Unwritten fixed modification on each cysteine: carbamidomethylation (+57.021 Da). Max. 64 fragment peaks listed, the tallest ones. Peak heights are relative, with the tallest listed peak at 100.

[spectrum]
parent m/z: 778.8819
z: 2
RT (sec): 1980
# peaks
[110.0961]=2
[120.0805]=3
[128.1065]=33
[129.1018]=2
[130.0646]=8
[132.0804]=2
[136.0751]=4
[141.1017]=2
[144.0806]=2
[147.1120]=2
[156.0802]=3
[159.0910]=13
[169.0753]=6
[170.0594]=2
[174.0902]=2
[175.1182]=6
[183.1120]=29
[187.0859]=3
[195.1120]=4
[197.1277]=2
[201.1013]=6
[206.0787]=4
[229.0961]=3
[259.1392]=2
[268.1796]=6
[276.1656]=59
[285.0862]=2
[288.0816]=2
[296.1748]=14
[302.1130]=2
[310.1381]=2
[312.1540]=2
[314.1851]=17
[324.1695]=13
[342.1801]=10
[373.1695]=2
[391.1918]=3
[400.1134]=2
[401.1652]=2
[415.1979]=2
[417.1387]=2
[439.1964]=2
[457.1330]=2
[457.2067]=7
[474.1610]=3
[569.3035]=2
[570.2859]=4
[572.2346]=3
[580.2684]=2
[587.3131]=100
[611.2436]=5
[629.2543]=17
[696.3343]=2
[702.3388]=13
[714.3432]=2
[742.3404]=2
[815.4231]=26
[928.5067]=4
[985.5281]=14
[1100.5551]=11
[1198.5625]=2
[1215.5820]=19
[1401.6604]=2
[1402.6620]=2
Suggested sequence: (ac)-LWDDGIIDPVDTR - fairly high
Mass error: -1.7 ppm; Intensity explained: 77%; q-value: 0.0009; Protein match: Methylcrotonoyl-CoA carboxylase beta chain, mitochondrial (Mccc2, Q3ULD5); Location: 526-538; Taxon: Mus musculus; Residues the ladder does not order: P9-V10
Peak assignments: 587.3131 is y5, 276.1656 is y2, 128.1065 is a1, 815.4231 is y7, 1215.5820 is y11, 314.1851 is a2, 629.2543 is b5, 985.5281 is y9, 702.3388 is y6, 324.1695 is b2-H2O, 159.0910 is immonium W, 1100.5551 is y10, 342.1801 is b2, 457.2067 is b3, 175.1182 is y1, 611.2436 is b5-H2O, 928.5067 is y8, 570.2859 is y5-NH3, 572.2346 is b4, 474.1610 is internal-WDDG, 391.1918 is y3, 288.0816 is internal-DDG, 312.1540 is internal-DPV, 302.1130 is internal-WD, 1402.6620 is y12 13C, 714.3432 is a6, 1401.6604 is y12, 439.1964 is b3-H2O, 417.1387 is internal-WDD, 401.1652 is internal-DDGI, 197.1277 is internal-PV, 742.3404 is b6, 259.1392 is y2-NH3, 569.3035 is y5-H2O, 1198.5625 is y11-NH3

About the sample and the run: The biological source of the sample is Mus musculus. Sample conditions: genotype: wild type; treatment: anti-MCCA antibody pull-down. Enzymatic digestion was performed using trypsin. Tandem mass spectra were obtained on Q Exactive by means of HCD fragmentation.